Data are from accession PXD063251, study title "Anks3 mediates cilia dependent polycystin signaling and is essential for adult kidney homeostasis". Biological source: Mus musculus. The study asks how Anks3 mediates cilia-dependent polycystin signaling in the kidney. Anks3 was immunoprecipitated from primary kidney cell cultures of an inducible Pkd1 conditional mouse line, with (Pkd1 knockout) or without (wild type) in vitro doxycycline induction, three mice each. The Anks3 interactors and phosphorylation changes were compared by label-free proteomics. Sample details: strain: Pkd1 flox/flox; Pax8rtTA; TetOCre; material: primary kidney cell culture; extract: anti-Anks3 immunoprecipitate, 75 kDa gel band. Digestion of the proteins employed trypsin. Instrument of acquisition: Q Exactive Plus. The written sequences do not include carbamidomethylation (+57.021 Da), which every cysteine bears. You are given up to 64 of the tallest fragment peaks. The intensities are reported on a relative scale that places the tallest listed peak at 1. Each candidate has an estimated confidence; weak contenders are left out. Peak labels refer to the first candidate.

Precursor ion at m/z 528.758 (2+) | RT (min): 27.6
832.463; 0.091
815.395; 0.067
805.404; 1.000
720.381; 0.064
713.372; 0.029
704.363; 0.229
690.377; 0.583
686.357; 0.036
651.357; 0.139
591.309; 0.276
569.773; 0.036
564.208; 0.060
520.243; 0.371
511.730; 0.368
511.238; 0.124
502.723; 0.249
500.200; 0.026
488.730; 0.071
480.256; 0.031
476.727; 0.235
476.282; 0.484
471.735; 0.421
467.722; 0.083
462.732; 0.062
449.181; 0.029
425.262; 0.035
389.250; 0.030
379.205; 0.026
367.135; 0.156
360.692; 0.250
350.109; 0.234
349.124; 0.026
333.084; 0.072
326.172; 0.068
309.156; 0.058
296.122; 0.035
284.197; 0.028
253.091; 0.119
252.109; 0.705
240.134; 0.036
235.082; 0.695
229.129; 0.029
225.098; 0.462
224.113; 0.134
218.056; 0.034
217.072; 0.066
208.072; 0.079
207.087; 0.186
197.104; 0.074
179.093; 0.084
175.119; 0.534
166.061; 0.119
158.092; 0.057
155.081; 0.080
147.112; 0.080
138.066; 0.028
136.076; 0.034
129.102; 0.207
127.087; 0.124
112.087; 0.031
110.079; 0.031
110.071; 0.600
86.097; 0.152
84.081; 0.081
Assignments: y1 +R 175.119 | y3 +TI 389.250 | y4 +S 476.282 | y5 +D 591.309 | y6 +V 690.377 | y7 +D 805.404 | y8++ +H 471.735 | b2 +NH 252.109 | b3 +D 367.135 | y1-NH3 158.092 | y8-H2O++ 462.732 | b2-NH3 235.082 | b3-H2O 349.124 | b3-NH3 350.109 | b4-NH3 449.181 | b5-NH3 564.208 | a2 224.113 | precursor-NH3++ 520.243 | int HD-CO 225.098 | int HD 253.091 | immonium L/I 86.097 | immonium H 110.071 | immonium R-NH3 112.087
Peptide: NHDVDSTIR (99%)
Modifications: none
Chemical formula: C42H69N15O17
Share of listed intensity explained: 65%
Bonds covered: 7 of 8
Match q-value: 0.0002
Protein: Sciellin (Scel, Q9EQG3)
Position in protein: 439-447
Organism: Mus musculus
Precursor neutral mass: 1055.501 Da
Order taken from the database: T7-I8